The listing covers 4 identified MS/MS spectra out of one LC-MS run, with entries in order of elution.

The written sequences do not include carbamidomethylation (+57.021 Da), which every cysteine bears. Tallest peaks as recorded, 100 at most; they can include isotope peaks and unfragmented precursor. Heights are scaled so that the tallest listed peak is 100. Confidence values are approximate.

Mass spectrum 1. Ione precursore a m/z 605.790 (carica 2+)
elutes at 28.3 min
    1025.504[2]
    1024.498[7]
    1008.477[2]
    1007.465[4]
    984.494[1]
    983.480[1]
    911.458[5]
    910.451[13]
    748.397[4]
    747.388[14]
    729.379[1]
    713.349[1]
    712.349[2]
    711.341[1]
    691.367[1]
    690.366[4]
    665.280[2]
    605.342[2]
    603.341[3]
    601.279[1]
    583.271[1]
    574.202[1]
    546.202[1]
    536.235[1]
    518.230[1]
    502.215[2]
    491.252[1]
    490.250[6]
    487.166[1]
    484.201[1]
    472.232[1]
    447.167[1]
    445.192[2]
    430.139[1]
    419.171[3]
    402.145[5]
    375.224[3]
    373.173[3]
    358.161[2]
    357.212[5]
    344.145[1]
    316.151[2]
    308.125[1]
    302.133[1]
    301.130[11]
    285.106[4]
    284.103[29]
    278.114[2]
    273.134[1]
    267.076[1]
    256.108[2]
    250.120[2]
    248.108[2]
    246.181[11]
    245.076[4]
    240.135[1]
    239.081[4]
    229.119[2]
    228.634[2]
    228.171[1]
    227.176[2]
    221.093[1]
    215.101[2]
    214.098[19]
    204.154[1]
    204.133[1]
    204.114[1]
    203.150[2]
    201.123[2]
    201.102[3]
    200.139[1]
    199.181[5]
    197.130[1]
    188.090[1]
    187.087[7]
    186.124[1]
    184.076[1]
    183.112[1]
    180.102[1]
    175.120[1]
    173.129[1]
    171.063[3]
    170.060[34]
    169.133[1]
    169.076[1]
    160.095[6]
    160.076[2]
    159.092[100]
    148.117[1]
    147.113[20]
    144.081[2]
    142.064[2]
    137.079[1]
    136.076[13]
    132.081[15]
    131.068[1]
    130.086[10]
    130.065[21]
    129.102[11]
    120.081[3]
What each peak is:
* 147.11 = y(1)
* 246.18 = y(2)
* 375.22 = y(3)
* 490.25 = y(4)
* 603.34 = y(5)
* 690.37 = y(6)
* 747.39 = y(7)
* 910.45 = y(8)
* 1024.50 = y(9)
* 301.13 = b(2)
* 129.10 = y(1)-H2O
* 130.09 = y(1)-NH3
* 228.17 = y(2)-H2O
* 357.21 = y(3)-H2O
* 729.38 = y(7)-H2O
* 1007.47 = y(9)-NH3
* 284.10 = b(2)-NH3
* 447.17 = b(3)-NH3
* 273.13 = a(2)
* 173.13 = SL-CO internal
* 183.11 = SL-H2O internal
* 201.12 = SL internal
* 221.09 = YG internal
* 229.12 = LD internal
* 245.08 = DE internal
* 250.12 = NY-CO internal
* 278.11 = NY internal
* 308.13 = YGS internal
* 316.15 = SLD internal
* 344.15 = DEV internal
* 358.16 = LDE internal
* 373.17 = GSLD internal
* 445.19 = SLDE internal
* 136.08 = immonium Y
* 159.09 = immonium W
* 137.08 = immonium Y M+1
* 148.12 = y(1) M+1
* 160.10 = immonium W M+1
* 285.11 = b(2)-NH3 M+1
* 302.13 = b(2) M+1
* 491.25 = y(4) M+1
* 691.37 = y(6) M+1
* 748.40 = y(7) M+1
* 911.46 = y(8) M+1
* 1008.48 = y(9)-NH3 M+1
* 1025.50 = y(9) M+1
Candidate sequences:
1) WNYGSLDEVK, 99%

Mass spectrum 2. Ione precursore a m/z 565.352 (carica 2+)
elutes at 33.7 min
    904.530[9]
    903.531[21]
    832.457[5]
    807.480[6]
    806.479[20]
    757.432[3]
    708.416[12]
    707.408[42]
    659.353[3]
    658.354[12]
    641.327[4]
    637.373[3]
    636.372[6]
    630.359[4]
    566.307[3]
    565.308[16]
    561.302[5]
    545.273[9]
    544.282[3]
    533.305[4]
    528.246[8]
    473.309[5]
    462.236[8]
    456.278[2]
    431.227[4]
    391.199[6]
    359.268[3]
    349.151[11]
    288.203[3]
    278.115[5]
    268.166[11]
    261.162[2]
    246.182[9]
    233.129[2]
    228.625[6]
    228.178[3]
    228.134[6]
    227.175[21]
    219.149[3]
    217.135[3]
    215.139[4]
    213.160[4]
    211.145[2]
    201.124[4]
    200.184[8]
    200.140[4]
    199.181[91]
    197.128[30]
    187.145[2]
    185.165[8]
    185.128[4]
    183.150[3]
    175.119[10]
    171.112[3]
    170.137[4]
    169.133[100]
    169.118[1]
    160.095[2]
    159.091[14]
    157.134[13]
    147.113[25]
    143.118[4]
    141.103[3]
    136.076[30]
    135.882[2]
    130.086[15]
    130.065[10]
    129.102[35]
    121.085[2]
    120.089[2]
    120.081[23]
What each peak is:
* 147.11 = y(1)
* 246.18 = y(2)
* 359.27 = y(3)
* 473.31 = y(4)
* 636.37 = y(5)
* 707.41 = y(6)
* 806.48 = y(7)
* 903.53 = y(8)
* 227.18 = b(2)
* 129.10 = y(1)-H2O
* 130.09 = y(1)-NH3
* 456.28 = y(4)-NH3
* 199.18 = a(2)
* 143.12 = VA-CO internal
* 169.13 = PV-CO internal
* 171.11 = VA internal
* 183.15 = LP-CO internal
* 185.17 = LV-CO internal
* 197.13 = PV internal
* 200.14 = NL-CO internal
* 211.15 = LP internal
* 213.16 = LV internal
* 228.13 = NL internal
* 268.17 = PVA internal
* 278.12 = YN internal
* 349.15 = AYN internal
* 391.20 = YNL internal
* 431.23 = PVAY internal
* 462.24 = AYNL internal
* 545.27 = PVAYN internal
* 658.35 = PVAYNL internal
* 136.08 = immonium Y
* 170.14 = PV-CO internal M+1
* 200.18 = a(2) M+1
* 228.18 = b(2) M+1
* 637.37 = y(5) M+1
* 659.35 = PVAYNL internal M+1
* 708.42 = y(6) M+1
* 807.48 = y(7) M+1
* 904.53 = y(8) M+1
Candidate sequences:
1) ILPVAYNLVK, 99%

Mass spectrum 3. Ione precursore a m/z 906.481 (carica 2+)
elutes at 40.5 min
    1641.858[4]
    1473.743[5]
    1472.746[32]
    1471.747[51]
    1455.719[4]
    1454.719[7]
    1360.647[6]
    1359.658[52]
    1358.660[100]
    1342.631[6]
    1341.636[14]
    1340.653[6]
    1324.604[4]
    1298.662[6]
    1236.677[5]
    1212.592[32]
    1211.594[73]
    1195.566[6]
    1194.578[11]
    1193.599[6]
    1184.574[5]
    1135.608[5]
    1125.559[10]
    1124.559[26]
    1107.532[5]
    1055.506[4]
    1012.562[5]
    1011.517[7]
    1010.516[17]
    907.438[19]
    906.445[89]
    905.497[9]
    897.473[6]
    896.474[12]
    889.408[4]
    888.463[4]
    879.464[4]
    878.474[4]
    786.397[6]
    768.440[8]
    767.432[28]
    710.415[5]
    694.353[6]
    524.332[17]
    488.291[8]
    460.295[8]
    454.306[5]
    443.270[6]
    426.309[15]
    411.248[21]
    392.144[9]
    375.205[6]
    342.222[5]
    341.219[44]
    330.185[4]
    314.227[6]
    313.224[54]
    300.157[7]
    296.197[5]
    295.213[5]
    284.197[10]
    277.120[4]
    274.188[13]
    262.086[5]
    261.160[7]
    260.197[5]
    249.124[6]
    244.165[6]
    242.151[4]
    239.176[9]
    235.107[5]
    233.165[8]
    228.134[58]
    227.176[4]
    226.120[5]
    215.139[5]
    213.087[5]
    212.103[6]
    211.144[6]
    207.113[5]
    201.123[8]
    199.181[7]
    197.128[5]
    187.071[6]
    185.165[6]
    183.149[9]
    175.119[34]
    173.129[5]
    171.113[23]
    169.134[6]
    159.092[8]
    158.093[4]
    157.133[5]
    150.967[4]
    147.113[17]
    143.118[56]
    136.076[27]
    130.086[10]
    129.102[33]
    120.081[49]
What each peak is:
* 175.12 = y(1)
* 274.19 = y(2)
* 411.25 = y(3)
* 524.33 = y(4)
* 710.42 = y(5)
* 767.43 = y(6)
* 896.47 = y(7)
* 1010.52 = y(8)
* 1124.56 = y(9)
* 1211.59 = y(10)
* 1358.66 = y(11)
* 1471.75 = y(12)
* 1641.86 = y(14)
* 171.11 = b(2)
* 228.13 = b(3)
* 341.22 = b(4)
* 454.31 = b(5)
* 158.09 = y(1)-NH3
* 878.47 = y(7)-H2O
* 1107.53 = y(9)-NH3
* 1194.58 = y(10)-NH3
* 1340.65 = y(11)-H2O
* 1341.64 = y(11)-NH3
* 1454.72 = y(12)-NH3
* 143.12 = a(2)
* 313.22 = a(4)
* 426.31 = a(5)
* 187.07 = EG internal
* 199.18 = II-CO internal
* 207.11 = FS-CO internal
* 227.18 = II internal
* 233.17 = IF-CO internal
* 235.11 = FS internal
* 261.16 = IF internal
* 284.20 = LGI internal
* 120.08 = immonium F
* 159.09 = immonium W
* 314.23 = a(4) M+1
* 342.22 = b(4) M+1
* 768.44 = y(6) M+1
* 897.47 = y(7) M+1
* 1011.52 = y(8) M+1
* 1125.56 = y(9) M+1
* 1212.59 = y(10) M+1
* 1342.63 = y(11)-NH3 M+1
* 1359.66 = y(11) M+1
* 1455.72 = y(12)-NH3 M+1
* 1472.75 = y(12) M+1
* 1473.74 = y(12) M+2
Candidate sequences:
1) GLGIIFSNNEGWLHVR, 99%

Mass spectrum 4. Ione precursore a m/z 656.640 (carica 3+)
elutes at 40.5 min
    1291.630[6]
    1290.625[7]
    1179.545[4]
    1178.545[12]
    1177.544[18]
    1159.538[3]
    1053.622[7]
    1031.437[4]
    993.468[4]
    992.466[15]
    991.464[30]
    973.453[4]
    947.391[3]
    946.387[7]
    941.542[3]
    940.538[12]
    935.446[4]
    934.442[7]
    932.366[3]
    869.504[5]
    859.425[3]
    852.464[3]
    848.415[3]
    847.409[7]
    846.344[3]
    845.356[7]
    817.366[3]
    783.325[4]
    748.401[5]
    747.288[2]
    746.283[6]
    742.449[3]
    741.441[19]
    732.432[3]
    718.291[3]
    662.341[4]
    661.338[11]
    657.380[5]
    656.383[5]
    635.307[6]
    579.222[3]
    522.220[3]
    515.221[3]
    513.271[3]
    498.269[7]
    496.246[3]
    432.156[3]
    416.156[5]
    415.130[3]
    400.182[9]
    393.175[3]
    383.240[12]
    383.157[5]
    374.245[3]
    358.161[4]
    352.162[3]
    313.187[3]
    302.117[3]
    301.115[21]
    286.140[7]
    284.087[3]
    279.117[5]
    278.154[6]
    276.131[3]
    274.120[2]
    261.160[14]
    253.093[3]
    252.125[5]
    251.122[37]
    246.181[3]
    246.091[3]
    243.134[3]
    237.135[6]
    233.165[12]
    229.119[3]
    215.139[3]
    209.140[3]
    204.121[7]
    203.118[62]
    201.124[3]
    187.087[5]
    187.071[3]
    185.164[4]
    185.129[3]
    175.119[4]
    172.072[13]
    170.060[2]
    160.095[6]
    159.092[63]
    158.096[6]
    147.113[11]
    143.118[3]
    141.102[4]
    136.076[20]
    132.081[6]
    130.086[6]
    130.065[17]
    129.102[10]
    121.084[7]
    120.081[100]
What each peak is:
* 147.11 = y(1)
* 246.18 = y(2)
* 383.24 = y(3)
* 498.27 = y(4)
* 847.41 = y(6)
* 934.44 = y(7)
* 991.46 = y(8)
* 1177.54 = y(9)
* 1290.63 = y(10)
* 279.12 = b(2)
* 579.22 = b(5)
* 129.10 = y(1)-H2O
* 130.09 = y(1)-NH3
* 973.45 = y(8)-H2O
* 1159.54 = y(9)-H2O
* 251.12 = a(2)
* 172.07 = NG internal
* 187.07 = GE internal
* 201.12 = EV-CO internal
* 209.14 = HV-CO internal
* 229.12 = EV internal
* 237.14 = HV internal
* 246.09 = MN internal
* 253.09 = DH internal
* 274.12 = SW internal
* 286.14 = GEV internal
* 301.12 = NGE internal
* 352.16 = DHV internal
* 400.18 = NGEV internal
* 416.16 = YDH internal
* 432.16 = MNGE internal
* 120.08 = immonium F
* 136.08 = immonium Y
* 159.09 = immonium W
* 121.08 = immonium F M+1
* 160.10 = immonium W M+1
* 252.13 = a(2) M+1
* 302.12 = NGE internal M+1
* 848.42 = y(6) M+1
* 935.45 = y(7) M+1
* 992.47 = y(8) M+1
* 993.47 = y(8) M+2
* 1178.55 = y(9) M+1
* 1179.55 = y(9) M+2
* 1291.63 = y(10) M+1
Candidate sequences:
1) FMNGEVLWGSWYDHVK, 99%

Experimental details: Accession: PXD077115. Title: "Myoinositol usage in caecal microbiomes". Organism: Gallus gallus. The study asks how gut bacteria of laying hens use myo-inositol, using anaerobic enrichment cultures from ileal and caecal digesta of three hens grown in minimal medium without myo-inositol, with unlabelled myo-inositol or with 13C-labelled myo-inositol. Cultures were sampled over a 36 h time course for metaproteomics with protein stable-isotope probing and 13C-NMR metabolomics. Sample details: material: enrichment culture cell pellet from caecal digesta; treatment: 13C-labelled myo-inositol, 1 mM; dose: 1 mM; time: 8 hour incubation; medium: anaerobic minimal medium, 39 °C. Protease: trypsin. The measurements used Q Exactive HF as the mass spectrometer and HCD for fragmentation.